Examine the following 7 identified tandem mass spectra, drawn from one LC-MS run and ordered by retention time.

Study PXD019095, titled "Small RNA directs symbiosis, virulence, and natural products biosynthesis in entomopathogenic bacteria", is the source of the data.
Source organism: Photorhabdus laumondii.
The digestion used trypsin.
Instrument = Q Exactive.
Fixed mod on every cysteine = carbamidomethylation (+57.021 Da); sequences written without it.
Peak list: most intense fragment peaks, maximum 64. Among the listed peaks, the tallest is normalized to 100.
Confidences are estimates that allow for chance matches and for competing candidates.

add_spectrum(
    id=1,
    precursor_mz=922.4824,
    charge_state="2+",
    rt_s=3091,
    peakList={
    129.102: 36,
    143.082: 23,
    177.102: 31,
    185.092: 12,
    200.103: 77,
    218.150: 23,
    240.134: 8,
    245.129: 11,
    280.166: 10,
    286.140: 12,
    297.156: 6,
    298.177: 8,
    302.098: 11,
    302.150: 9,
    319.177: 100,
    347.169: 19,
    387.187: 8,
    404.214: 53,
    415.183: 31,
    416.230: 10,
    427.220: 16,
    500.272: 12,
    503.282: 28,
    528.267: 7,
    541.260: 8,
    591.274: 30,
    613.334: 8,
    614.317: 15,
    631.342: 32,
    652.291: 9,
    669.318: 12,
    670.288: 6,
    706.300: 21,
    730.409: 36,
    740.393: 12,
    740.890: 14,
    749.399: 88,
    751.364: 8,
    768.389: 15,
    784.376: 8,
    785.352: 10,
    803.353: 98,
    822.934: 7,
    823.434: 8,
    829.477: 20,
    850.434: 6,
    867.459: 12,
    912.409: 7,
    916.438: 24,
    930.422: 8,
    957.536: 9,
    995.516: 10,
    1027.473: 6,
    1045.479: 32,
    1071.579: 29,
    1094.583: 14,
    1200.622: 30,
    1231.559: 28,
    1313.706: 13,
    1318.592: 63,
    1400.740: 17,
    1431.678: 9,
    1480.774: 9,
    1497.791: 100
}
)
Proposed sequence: AAGFPSLENQVVQVGEKA (confident, 99%)
Formula: C81H130N22O27
Explained intensity: 53%
Marked peaks:
m/z 218.150: y_2
m/z 404.214: y_4
m/z 503.282: y_5
m/z 631.342: y_6
m/z 730.409: y_7
m/z 829.477: y_8
m/z 957.536: y_9
m/z 1071.579: y_10
m/z 1200.622: y_11
m/z 1313.706: y_12
m/z 1400.740: y_13
m/z 749.399: y_14^2+
m/z 822.934: y_15^2+
m/z 143.082: b_2
m/z 200.103: b_3
m/z 347.169: b_4
m/z 387.187: y_4-NH3
m/z 613.334: y_6-H2O
m/z 614.317: y_6-NH3
m/z 740.393: y_14-H2O^2+
m/z 740.890: y_14-NH3^2+
m/z 319.177: a_4
m/z 185.092: int(PS)
m/z 245.129: int(FP)
m/z 280.166: int(PSL-H2O)
m/z 286.140: int(VGE)
m/z 298.177: int(PSL)
m/z 302.150: int(GFP)
m/z 427.220: int(PSLE)
m/z 541.260: int(PSLEN)
m/z 669.318: int(PSLENQ)
m/z 823.434: y_15^2+ isotope

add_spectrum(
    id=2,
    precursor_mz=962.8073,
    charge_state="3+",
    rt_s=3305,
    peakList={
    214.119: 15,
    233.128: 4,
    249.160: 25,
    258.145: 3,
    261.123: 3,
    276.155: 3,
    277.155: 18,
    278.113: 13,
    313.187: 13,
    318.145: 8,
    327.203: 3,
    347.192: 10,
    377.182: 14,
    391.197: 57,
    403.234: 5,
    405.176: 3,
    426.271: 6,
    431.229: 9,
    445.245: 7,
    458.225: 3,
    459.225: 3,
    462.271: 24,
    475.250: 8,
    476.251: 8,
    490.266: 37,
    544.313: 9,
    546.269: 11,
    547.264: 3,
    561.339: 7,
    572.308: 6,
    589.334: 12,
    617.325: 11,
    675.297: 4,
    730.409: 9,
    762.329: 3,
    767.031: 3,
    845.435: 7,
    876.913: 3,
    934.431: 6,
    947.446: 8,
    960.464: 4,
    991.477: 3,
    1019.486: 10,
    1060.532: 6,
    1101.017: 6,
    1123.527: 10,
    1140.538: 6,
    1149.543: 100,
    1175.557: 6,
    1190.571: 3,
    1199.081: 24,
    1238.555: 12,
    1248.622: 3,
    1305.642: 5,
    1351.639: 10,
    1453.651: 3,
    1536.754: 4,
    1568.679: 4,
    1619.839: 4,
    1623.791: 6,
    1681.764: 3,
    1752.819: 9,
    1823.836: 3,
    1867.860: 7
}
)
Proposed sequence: LYNVVPYGIDESGKIDYDDIAAQAEK (confident, 99%)
Formula: C129H196N30O45
Explained intensity: 85%
Marked peaks:
m/z 276.155: y_2
m/z 347.192: y_3
m/z 475.250: y_4
m/z 617.325: y_6
m/z 730.409: y_7
m/z 845.435: y_8
m/z 960.464: y_9
m/z 1123.527: y_10
m/z 1238.555: y_11
m/z 1351.639: y_12
m/z 1536.754: y_14
m/z 1623.791: y_15
m/z 1752.819: y_16
m/z 876.913: y_16^2+
m/z 1867.860: y_17
m/z 934.431: y_17^2+
m/z 1019.486: y_19^2+
m/z 1101.017: y_20^2+
m/z 1149.543: y_21^2+
m/z 1199.081: y_22^2+
m/z 1305.642: y_24^2+
m/z 277.155: b_2
m/z 391.197: b_3
m/z 490.266: b_4
m/z 589.334: b_5
m/z 258.145: y_2-H2O
m/z 458.225: y_4-NH3
m/z 1140.538: y_21-H2O^2+
m/z 1190.571: y_22-NH3^2+
m/z 572.308: b_5-NH3
m/z 249.160: a_2
m/z 462.271: a_4
m/z 561.339: a_5
m/z 214.119: int(NV)
m/z 233.128: int(PY-CO)
m/z 261.123: int(PY)
m/z 278.113: int(YN)
m/z 313.187: int(NVV)
m/z 318.145: int(PYG)
m/z 377.182: int(YNV)
m/z 431.229: int(PYGI)
m/z 476.251: int(YNVV)
m/z 675.297: int(PYGIDE)

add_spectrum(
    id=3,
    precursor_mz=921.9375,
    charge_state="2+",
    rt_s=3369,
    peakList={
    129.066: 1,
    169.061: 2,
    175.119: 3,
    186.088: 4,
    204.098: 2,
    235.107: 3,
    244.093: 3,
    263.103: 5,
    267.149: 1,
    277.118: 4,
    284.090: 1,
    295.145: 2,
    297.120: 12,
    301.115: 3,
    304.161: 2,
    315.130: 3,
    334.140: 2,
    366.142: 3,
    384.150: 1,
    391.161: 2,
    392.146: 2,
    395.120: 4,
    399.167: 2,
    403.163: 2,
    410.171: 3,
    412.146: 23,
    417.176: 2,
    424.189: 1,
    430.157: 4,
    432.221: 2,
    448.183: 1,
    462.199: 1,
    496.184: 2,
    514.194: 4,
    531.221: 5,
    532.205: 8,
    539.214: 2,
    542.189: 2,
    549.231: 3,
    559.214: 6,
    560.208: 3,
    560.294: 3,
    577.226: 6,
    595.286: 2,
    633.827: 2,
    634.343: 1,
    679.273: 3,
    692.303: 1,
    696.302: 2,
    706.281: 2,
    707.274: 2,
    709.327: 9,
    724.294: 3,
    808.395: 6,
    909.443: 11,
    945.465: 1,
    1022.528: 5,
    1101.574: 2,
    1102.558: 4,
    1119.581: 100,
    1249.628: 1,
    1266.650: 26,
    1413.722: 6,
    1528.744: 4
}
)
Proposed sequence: EGQDFFPLTVNYQER (confident, 99%)
Formula: C83H119N21O27
Explained intensity: 83%
Marked peaks:
m/z 175.119: y_1
m/z 304.161: y_2
m/z 432.221: y_3
m/z 595.286: y_4
m/z 709.327: y_5
m/z 808.395: y_6
m/z 909.443: y_7
m/z 1022.528: y_8
m/z 1119.581: y_9
m/z 560.294: y_9^2+
m/z 1266.650: y_10
m/z 633.827: y_10^2+
m/z 1413.722: y_11
m/z 1528.744: y_12
m/z 315.130: b_3
m/z 430.157: b_4
m/z 577.226: b_5
m/z 724.294: b_6
m/z 692.303: y_5-NH3
m/z 1101.574: y_9-H2O
m/z 1102.558: y_9-NH3
m/z 1249.628: y_10-NH3
m/z 169.061: b_2-H2O
m/z 297.120: b_3-H2O
m/z 412.146: b_4-H2O
m/z 559.214: b_5-H2O
m/z 706.281: b_6-H2O
m/z 707.274: b_6-NH3
m/z 549.231: a_5
m/z 696.302: a_6
m/z 186.088: int(GQ)
m/z 235.107: int(DF-CO)
m/z 244.093: int(QD)
m/z 263.103: int(DF)
m/z 267.149: int(FF-CO)
m/z 295.145: int(FF)
m/z 301.115: int(GQD)
m/z 391.161: int(QDF)
m/z 410.171: int(DFF)
m/z 448.183: int(GQDF)
m/z 560.208: b_5-H2O isotope

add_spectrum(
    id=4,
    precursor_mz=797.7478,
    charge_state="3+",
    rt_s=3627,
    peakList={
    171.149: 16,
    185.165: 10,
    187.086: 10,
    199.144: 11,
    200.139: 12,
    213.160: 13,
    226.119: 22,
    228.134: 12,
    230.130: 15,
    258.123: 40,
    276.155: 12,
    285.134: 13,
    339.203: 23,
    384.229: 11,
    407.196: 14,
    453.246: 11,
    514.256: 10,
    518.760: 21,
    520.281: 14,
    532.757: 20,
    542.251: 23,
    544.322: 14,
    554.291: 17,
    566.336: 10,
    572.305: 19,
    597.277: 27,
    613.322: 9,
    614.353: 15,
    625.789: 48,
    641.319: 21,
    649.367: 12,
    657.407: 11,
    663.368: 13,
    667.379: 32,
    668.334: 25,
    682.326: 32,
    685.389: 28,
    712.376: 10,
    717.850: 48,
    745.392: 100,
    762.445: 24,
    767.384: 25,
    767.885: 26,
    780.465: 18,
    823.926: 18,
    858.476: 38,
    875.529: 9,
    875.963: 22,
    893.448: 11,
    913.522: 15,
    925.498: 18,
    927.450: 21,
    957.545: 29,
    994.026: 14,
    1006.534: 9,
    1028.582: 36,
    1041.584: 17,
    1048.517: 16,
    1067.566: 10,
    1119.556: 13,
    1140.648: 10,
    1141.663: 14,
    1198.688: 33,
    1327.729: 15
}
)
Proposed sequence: AWFHVSAAGHEGLAVLPQLMEK (confident, 99%)
Formula: C110H167N29O29S
Explained intensity: 65%
Marked peaks:
m/z 276.155: y_2
m/z 407.196: y_3
m/z 520.281: y_4
m/z 745.392: y_6
m/z 858.476: y_7
m/z 957.545: y_8
m/z 1028.582: y_9
m/z 1141.663: y_10
m/z 1198.688: y_11
m/z 1327.729: y_12
m/z 875.963: y_17^2+
m/z 925.498: y_18^2+
m/z 994.026: y_19^2+
m/z 1067.566: y_20^2+
m/z 258.123: b_2
m/z 542.251: b_4
m/z 641.319: b_5
m/z 927.450: b_9
m/z 532.757: b_10^2+
m/z 597.277: b_11^2+
m/z 625.789: b_12^2+
m/z 682.326: b_13^2+
m/z 717.850: b_14^2+
m/z 767.384: b_15^2+
m/z 823.926: b_16^2+
m/z 230.130: a_2
m/z 514.256: a_4
m/z 613.322: a_5
m/z 185.165: int(VL-CO)
m/z 213.160: int(VL)
m/z 226.119: int(PQ)
m/z 285.134: int(FH)
m/z 339.203: int(LPQ)
m/z 767.885: b_15^2+ isotope

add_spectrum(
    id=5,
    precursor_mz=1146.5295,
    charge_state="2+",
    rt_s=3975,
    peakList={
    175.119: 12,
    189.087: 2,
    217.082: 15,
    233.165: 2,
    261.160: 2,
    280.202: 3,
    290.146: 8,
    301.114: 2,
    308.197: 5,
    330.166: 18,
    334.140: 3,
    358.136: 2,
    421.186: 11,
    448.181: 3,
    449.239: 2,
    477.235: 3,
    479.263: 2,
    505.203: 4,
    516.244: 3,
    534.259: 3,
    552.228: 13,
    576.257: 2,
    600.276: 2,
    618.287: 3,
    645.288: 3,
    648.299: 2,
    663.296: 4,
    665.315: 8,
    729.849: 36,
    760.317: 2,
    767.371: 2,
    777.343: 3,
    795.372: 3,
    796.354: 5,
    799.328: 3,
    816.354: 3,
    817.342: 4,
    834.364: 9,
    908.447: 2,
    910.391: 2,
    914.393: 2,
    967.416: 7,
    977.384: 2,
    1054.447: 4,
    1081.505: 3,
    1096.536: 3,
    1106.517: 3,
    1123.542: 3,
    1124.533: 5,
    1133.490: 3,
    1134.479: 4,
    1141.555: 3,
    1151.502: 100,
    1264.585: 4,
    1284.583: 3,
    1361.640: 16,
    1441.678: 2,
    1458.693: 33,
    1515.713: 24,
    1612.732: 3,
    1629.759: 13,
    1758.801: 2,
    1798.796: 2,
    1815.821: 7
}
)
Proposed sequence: SELFGENGPPLPSGNMLMMDR (confident, 99%)
Formula: C97H154N26O32S3
Explained intensity: 92%
Marked peaks:
m/z 175.119: y_1
m/z 290.146: y_2
m/z 421.186: y_3
m/z 552.228: y_4
m/z 665.315: y_5
m/z 796.354: y_6
m/z 910.391: y_7
m/z 967.416: y_8
m/z 1054.447: y_9
m/z 1151.502: y_10
m/z 576.257: y_10^2+
m/z 1264.585: y_11
m/z 1361.640: y_12
m/z 1458.693: y_13
m/z 729.849: y_13^2+
m/z 1515.713: y_14
m/z 1629.759: y_15
m/z 1758.801: y_16
m/z 1815.821: y_17
m/z 217.082: b_2
m/z 330.166: b_3
m/z 477.235: b_4
m/z 534.259: b_5
m/z 663.296: b_6
m/z 777.343: b_7
m/z 834.364: b_8
m/z 1141.555: b_11
m/z 1133.490: y_10-H2O
m/z 1134.479: y_10-NH3
m/z 1441.678: y_13-NH3
m/z 1612.732: y_15-NH3
m/z 1798.796: y_17-NH3
m/z 516.244: b_5-H2O
m/z 645.288: b_6-H2O
m/z 760.317: b_7-NH3
m/z 816.354: b_8-H2O
m/z 817.342: b_8-NH3
m/z 914.393: b_9-NH3
m/z 1123.542: b_11-H2O
m/z 1124.533: b_11-NH3
m/z 189.087: a_2
m/z 449.239: a_4
m/z 233.165: int(LF-CO)
m/z 261.160: int(LF)
m/z 301.114: int(GEN)
m/z 308.197: int(PPL)
m/z 334.140: int(FGE)
m/z 358.136: int(GENG)
m/z 448.181: int(FGEN)
m/z 600.276: int(PSGNML)

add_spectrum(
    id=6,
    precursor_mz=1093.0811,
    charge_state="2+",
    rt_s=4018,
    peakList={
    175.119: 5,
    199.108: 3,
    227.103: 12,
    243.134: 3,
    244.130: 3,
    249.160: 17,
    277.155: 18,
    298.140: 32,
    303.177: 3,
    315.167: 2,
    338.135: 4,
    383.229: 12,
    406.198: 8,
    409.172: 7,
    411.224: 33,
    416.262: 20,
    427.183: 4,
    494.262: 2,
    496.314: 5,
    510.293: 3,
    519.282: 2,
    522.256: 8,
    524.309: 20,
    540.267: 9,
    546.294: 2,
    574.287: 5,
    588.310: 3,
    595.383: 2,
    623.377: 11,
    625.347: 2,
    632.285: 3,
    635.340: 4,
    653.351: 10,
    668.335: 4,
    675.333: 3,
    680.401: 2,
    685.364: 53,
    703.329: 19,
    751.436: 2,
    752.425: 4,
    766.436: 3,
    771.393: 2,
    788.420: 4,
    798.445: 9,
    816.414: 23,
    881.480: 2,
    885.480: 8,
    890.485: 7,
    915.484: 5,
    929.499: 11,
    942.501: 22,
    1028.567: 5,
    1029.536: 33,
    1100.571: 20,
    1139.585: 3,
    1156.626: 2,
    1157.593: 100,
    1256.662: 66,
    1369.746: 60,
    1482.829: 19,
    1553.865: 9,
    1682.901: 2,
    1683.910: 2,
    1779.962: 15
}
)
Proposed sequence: YLEPEAIIVGASGSLPGDLQR (confident, 99%)
Formula: C97H157N25O32
Explained intensity: 87%
Marked peaks:
m/z 175.119: y_1
m/z 303.177: y_2
m/z 416.262: y_3
m/z 588.310: y_5
m/z 685.364: y_6
m/z 798.445: y_7
m/z 885.480: y_8
m/z 942.501: y_9
m/z 1029.536: y_10
m/z 1100.571: y_11
m/z 1157.593: y_12
m/z 1256.662: y_13
m/z 1369.746: y_14
m/z 1482.829: y_15
m/z 1553.865: y_16
m/z 1682.901: y_17
m/z 1779.962: y_18
m/z 890.485: y_18^2+
m/z 277.155: b_2
m/z 406.198: b_3
m/z 703.329: b_6
m/z 816.414: b_7
m/z 929.499: b_8
m/z 1028.567: b_9
m/z 1156.626: b_11
m/z 668.335: y_6-NH3
m/z 1139.585: y_12-H2O
m/z 881.480: y_18-H2O^2+
m/z 249.160: a_2
m/z 675.333: a_6
m/z 788.420: a_7
m/z 199.108: int(EP-CO)
m/z 227.103: int(EP)
m/z 243.134: int(LE)
m/z 298.140: int(PEA)
m/z 315.167: int(VGAS)
m/z 411.224: int(PEAI)
m/z 427.183: int(EPEA)
m/z 524.309: int(PEAII)
m/z 623.377: int(PEAIIV)
m/z 1683.910: y_17 isotope

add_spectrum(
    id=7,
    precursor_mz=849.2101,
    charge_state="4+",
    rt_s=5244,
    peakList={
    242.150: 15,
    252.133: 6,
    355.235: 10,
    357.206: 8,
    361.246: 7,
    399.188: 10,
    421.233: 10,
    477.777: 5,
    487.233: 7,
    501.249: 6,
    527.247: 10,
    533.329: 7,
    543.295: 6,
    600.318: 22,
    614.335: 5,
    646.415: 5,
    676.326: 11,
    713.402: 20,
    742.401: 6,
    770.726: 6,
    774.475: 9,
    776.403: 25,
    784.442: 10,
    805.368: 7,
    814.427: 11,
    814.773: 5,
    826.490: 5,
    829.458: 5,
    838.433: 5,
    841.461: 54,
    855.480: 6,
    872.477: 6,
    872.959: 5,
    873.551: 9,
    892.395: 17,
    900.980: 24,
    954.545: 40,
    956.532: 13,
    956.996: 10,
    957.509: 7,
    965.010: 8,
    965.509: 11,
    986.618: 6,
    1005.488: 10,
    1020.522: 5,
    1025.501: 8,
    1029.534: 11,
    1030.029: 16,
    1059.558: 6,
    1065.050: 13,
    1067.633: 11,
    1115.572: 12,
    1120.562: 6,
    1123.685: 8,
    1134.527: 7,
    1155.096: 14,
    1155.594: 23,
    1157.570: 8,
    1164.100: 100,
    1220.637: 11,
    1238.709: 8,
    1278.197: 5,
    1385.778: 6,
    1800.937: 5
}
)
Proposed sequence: VAAGGMLLQILPTAEQGSAEAFDHLVQLTATIK (confident, 99%)
Formula: C151H249N39O47S
Explained intensity: 71%
Marked peaks:
m/z 361.246: y_3
m/z 533.329: y_5
m/z 646.415: y_6
m/z 774.475: y_7
m/z 873.551: y_8
m/z 986.618: y_9
m/z 1123.685: y_10
m/z 1238.709: y_11
m/z 1385.778: y_12
m/z 872.477: y_16^2+
m/z 1800.937: y_17
m/z 900.980: y_17^2+
m/z 965.010: y_18^2+
m/z 1029.534: y_19^2+
m/z 1065.050: y_20^2+
m/z 1115.572: y_21^2+
m/z 1164.100: y_22^2+
m/z 776.403: y_22^3+
m/z 1220.637: y_23^2+
m/z 242.150: b_3
m/z 487.233: b_6
m/z 600.318: b_7
m/z 713.402: b_8
m/z 841.461: b_9
m/z 954.545: b_10
m/z 1067.633: b_11
m/z 1020.522: y_19-H2O^2+
m/z 1155.096: y_22-H2O^2+
m/z 1155.594: y_22-NH3^2+
m/z 355.235: int(LLQ)
m/z 399.188: int(PTAE)
m/z 527.247: int(PTAEQ)
m/z 965.509: y_18^2+ isotope
m/z 1030.029: y_19^2+ isotope